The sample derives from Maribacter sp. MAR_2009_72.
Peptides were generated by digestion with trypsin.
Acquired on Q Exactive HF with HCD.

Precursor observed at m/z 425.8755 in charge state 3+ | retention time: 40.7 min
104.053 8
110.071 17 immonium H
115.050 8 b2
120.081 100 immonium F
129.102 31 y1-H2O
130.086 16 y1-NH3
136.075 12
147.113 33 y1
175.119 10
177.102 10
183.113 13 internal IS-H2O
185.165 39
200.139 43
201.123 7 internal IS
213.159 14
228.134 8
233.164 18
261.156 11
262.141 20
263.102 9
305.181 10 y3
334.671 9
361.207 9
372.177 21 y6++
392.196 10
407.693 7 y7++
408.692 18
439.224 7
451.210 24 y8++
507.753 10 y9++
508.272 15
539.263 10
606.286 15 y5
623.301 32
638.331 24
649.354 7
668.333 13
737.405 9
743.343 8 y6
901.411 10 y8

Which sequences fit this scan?
GGFISAHWDGTK
Posterior probability: 99%

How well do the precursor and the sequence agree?
Using the theoretical m/z of 425.8754, one obtains an error of +0.2 ppm.

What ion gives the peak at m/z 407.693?
The peak at m/z 407.693 is the ion y7++, which here means the last 7 residues (AHWDGTK), charge 2+.